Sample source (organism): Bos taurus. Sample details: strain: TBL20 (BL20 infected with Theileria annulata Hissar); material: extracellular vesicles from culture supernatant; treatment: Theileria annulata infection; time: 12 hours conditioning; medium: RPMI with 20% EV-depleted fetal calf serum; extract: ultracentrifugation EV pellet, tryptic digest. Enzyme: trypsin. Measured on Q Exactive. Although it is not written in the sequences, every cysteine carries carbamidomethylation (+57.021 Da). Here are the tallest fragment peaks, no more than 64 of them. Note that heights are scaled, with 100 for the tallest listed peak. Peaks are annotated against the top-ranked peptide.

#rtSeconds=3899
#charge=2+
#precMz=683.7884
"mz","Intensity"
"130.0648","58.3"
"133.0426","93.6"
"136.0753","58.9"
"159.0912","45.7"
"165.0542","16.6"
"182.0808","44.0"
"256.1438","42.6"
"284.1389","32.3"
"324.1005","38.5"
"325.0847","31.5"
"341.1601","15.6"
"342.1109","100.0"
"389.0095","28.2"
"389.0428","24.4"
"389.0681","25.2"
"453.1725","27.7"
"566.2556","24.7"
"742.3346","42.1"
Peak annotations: y(1) +Y 182.08; y(2) +C 342.11; b(8) 742.33; y(2)-18 324.10; b(5)-18 453.17; b(6)-18 566.26; internal PW-28 256.14; internal PW 284.14; internal GPW 341.16; immonium C(cam) 133.04; immonium Y 136.08; immonium W 159.09
Peptide: NPDGSITGPWCY, 90%
Formula: C60H83N15O20S | Calculated mass: 1365.5660 Da | Precursor error: -2.7 ppm | Matched intensity: 75% | Bonds covered: 3 of 11 | Organism: Bos taurus | Measured neutral mass: 1365.562 Da | Specificity: one end was not made by the enzyme